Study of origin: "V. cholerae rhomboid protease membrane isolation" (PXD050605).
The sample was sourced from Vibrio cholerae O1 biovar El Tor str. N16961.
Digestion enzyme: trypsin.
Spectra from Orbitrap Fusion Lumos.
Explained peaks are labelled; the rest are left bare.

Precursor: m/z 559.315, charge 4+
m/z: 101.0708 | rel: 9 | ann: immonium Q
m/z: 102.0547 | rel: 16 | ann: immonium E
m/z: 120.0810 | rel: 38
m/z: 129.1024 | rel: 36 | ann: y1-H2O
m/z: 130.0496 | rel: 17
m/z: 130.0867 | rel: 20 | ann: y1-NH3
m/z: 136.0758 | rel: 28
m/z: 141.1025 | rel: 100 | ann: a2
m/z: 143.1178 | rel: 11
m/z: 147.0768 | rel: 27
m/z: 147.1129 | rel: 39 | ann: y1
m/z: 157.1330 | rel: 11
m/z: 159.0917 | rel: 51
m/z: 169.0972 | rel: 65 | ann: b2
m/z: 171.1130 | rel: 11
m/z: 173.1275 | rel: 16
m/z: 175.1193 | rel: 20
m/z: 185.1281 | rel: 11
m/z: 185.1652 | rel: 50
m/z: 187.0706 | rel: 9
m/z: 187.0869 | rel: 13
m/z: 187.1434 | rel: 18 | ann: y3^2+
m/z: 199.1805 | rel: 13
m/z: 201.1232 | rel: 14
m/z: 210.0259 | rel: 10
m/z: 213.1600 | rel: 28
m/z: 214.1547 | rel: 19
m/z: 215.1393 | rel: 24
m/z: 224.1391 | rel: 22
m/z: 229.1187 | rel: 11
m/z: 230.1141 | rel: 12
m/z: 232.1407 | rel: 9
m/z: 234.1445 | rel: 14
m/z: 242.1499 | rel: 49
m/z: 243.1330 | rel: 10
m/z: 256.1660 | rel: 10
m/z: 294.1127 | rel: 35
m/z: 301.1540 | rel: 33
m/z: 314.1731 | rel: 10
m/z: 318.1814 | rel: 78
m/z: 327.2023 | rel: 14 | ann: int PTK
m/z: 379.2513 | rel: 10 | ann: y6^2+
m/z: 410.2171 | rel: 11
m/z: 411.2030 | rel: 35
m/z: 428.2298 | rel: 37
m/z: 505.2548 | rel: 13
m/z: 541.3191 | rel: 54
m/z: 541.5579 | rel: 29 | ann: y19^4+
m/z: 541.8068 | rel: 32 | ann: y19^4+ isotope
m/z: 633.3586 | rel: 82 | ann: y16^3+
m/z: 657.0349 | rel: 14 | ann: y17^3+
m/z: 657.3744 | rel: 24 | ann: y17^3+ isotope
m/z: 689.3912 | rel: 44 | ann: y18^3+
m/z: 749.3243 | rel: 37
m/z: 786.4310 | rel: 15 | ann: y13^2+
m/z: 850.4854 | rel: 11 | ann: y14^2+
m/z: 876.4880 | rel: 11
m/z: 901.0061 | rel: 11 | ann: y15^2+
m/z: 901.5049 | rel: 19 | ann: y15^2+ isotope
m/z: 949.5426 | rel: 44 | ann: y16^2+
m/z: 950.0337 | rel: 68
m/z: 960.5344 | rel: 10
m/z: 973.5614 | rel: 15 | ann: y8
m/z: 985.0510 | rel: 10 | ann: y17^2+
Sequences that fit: {"APPAPTKDQELLSEIRDLLK": 0.99}
PTMs: none
Formula: C99H168N26O32
Share of listed intensity explained: 41%
Cleavages seen: 11 of 19
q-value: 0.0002
From protein: Large-conductance mechanosensitive channel (mscL, Q9KLX9)
Position in protein: 112-131
Neutral mass: 2233.231 Da